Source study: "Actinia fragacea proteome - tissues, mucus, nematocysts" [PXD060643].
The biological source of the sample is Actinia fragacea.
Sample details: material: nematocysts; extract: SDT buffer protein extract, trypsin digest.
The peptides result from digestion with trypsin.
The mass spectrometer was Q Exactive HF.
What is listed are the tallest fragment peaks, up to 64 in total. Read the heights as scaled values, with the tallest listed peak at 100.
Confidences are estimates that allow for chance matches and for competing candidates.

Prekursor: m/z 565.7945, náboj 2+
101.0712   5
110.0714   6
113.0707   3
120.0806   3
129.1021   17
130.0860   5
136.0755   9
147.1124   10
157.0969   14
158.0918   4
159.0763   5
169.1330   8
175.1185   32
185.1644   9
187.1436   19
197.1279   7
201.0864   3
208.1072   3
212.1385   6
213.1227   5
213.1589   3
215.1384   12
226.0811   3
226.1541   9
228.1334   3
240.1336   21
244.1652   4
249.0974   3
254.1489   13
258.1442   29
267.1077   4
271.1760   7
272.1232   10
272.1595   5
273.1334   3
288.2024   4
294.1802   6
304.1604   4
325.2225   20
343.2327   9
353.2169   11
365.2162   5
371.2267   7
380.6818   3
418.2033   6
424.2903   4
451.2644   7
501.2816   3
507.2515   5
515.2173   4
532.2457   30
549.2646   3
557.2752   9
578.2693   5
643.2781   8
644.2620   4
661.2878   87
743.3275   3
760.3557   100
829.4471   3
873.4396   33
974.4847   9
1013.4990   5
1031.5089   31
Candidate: VGTLVENNER - 99%
Elemental formula: C46H79N15O18; Theoretical neutral mass: 1129.5728 Da; Mass error: +1.5 ppm; Bond coverage: 9 of 9; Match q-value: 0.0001; Protein match: Eukaryotic translation initiation factor 3 subunit C (LOC116296209, A0A6P8I552); Observed mass: 1129.574 Da; Order not fixed by the main ion series: none
Peak annotations:
  129.10 a2
  157.10 b2
  158.09 y1-NH3
  159.08 GT internal
  175.12 y1
  185.16 LV-CO internal
  187.14 TL-CO internal
  197.13 TL-H2O internal
  213.16 LV internal
  215.14 TL internal
  240.13 b3-H2O
  254.15 GTL-H2O internal
  258.14 b3
  272.16 GTL internal
  304.16 y2
  343.23 a4
  353.22 b4-H2O
  371.23 b4
  380.68 y6^2
  418.20 y3
  507.25 y9-H2O^2
  515.22 y4-NH3
  532.25 y4
  557.28 precursor-NH3^2
  643.28 y5-H2O
  644.26 y5-NH3
  661.29 y5
  743.33 y6-NH3
  760.36 y6
  873.44 y7
  974.48 y8
  1013.50 y9-H2O
  1031.51 y9